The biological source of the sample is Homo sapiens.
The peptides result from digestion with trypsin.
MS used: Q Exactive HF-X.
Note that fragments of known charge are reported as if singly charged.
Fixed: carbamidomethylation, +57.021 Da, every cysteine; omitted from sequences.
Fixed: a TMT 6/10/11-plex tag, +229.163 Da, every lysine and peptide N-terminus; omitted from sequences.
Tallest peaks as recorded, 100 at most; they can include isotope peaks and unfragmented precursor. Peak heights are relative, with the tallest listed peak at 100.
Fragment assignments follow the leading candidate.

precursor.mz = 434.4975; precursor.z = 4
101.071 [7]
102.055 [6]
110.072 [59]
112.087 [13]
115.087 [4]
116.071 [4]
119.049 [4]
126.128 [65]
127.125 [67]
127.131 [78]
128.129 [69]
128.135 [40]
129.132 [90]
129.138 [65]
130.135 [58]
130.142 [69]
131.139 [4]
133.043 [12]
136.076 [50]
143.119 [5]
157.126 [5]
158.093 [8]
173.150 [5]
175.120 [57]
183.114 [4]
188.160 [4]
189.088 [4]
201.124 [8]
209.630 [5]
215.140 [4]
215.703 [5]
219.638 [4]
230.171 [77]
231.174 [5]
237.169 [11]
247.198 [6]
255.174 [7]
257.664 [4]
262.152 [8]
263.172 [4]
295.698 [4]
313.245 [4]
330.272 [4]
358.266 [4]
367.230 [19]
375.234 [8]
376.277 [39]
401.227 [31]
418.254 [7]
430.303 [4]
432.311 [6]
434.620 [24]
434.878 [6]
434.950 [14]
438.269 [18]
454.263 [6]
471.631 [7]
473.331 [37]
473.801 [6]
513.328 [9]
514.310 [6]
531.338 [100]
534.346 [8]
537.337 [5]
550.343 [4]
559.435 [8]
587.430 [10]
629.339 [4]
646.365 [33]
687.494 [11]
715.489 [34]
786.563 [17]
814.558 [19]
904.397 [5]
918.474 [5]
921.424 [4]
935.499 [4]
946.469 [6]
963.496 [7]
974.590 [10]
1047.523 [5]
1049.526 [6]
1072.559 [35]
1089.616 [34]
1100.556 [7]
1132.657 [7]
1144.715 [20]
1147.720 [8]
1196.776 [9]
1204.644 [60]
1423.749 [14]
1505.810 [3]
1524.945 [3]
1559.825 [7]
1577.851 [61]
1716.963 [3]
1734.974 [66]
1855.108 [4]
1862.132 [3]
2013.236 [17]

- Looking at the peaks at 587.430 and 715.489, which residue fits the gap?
  gap=128.059; residue=glutamine (Q); residue mass=128.059

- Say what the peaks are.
  101.071 Imm-Q | 112.087 Imm-R-NH3 | 126.128 reporter | 127.125 reporter | 127.131 reporter | 128.129 reporter | 128.135 reporter | 129.132 reporter | 129.138 reporter | 130.135 reporter | 130.142 reporter | 131.139 reporter | 133.043 Imm-C(cam) | 158.093 y1-NH3 | 175.120 y1 | 209.630 y3²⁺ | 230.171 tag ion | 231.174 tag ion isotope | 401.227 y3-NH3 | 418.254 y3 | 513.328 y4-H2O | 514.310 y4-NH3 | 531.338 y4 | 559.435 a1 | 587.430 b1 | 629.339 y5-NH3 | 646.365 y5 | 687.494 a2 | 715.489 b2 | 786.563 a3 | 814.558 b3 | 904.397 y7-NH3 | 921.424 y7 | 974.590 b4 | 1089.616 b5 | 1204.644 b6 | 1734.974 p

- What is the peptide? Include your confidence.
  KQVCDDISRR
Estimated confidence: 0.99

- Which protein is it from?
  Steroid receptor RNA activator 1 (SRA1, Q9HD15), residues 119 to 128.